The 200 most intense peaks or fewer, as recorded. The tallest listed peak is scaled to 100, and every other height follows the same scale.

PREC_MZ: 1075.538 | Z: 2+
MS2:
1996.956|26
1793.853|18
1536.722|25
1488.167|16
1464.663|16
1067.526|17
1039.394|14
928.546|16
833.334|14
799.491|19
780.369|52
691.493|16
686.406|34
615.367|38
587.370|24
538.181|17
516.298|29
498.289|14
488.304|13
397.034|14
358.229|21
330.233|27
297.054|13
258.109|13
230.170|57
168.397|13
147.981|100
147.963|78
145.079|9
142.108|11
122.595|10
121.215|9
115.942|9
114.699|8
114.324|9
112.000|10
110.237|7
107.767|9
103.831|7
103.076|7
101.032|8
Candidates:
  [+229.1629]-QGTVALQEAQDTMQGTSR [90%]
Modified residues: a TMT 6/10/11-plex tag on the N-terminus
Molecular formula: C84[13C]4H149N26[15N]O33S
Calculated mass: 2149.0636 Da
Matched intensity: 40%
From protein: Laminin subunit beta-3 (LAMB3, A0A8C0SZC7)
Order not fixed by the main ion series: G2-T3, Q7-D11, T12-R18
Fragment matches:
- whole tag, 230.17
- y7, 780.37
- b4, 615.37
- b5, 686.41
- b3, 516.30
- a1, 330.23
- a4, 587.37
- b1, 358.23
- b6, 799.49
- y13, 1464.66
- b3-H2O, 498.29
- a3, 488.30

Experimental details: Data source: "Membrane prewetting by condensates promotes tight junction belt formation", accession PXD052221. The sample comes from Canis lupus familiaris. Sample details: strain: MDCK-II. Digestion enzyme: trypsin. Which instrument? Orbitrap Fusion Lumos.